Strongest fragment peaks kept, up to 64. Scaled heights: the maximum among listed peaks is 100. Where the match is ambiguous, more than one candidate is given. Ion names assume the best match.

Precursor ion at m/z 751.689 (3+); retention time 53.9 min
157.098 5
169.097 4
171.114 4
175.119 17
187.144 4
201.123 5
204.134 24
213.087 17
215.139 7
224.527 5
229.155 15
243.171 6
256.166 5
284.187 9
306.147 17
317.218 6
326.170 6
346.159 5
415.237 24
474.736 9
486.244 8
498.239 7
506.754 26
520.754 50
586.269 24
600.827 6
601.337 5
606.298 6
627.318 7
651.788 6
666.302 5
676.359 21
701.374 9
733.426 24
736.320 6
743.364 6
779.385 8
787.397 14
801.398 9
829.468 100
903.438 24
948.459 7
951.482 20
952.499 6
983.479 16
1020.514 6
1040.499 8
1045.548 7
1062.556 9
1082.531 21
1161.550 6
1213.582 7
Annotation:
mz,ion
204.134,y(2)
317.218,y(3)
676.359,y(7)
951.482,y(9)
1082.531,y(10)
1213.582,y(11)
306.147,b(3)
627.318,b(6)
903.438,b(8)
1040.499,b(9)
520.754,b(9)^2
586.269,b(10)^2
651.788,b(11)^2
601.337,y(6)-18
787.397,y(8)-17
Best match: TGFAHLFEHMMFQGSTNLGK
ID confidence: 0.90
Mods: none
Elemental formula: C101H149N27O28S2
Cleavages seen: 9 of 19
Measured neutral mass: 2252.045 Da

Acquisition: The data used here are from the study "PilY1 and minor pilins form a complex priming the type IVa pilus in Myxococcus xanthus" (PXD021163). Sample species: Myxococcus xanthus DK 1622. The sample: strain: DK1622 derivative. Digestion enzyme: trypsin. Spectra were acquired on Q Exactive.